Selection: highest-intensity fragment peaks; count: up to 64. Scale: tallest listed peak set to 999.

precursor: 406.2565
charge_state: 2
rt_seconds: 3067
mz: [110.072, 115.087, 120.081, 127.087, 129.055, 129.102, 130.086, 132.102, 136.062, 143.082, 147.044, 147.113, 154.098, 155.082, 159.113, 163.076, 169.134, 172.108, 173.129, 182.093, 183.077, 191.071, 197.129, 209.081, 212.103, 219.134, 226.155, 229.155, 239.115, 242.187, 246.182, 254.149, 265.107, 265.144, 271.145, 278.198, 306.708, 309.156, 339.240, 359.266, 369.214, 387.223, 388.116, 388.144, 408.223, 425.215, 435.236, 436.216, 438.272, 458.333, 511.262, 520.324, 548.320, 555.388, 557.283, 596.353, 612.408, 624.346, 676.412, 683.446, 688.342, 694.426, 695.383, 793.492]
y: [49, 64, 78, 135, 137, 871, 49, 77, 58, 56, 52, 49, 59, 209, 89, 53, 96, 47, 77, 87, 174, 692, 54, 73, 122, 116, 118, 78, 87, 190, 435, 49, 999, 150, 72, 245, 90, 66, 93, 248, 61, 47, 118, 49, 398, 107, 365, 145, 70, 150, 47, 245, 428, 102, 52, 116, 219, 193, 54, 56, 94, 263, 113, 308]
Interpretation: QAGPVIKV
Confidence: 0.99
Mods: none
Theoretical neutral mass: 810.4963 Da
Measured neutral mass: 810.498 Da
Order not shown by the fragments: none
Peaks accounted for: 172.11 a2, 182.09 b2-H2O, 183.08 b2-NH3, 229.16 y2-NH3, 239.12 b3-H2O, 246.18 y2, 254.15 int. GPV, 278.20 y5++, 306.71 y6++, 359.27 y3, 435.24 b5-H2O, 436.22 b5-NH3, 458.33 y4, 548.32 b6-H2O, 555.39 y5, 612.41 y6, 676.41 b7-H2O, 683.45 y7, 694.43 b7

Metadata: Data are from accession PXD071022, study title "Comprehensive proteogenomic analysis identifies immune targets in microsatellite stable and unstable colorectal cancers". Species of origin: Homo sapiens. Sample details: material: primary tumor tissue (colon); clinical group: gastrointestinal stromal tumor; extract: HLA class I peptides (W6/32 immunoprecipitation). The samples were not digested with a protease. Instrument = Orbitrap Ascend.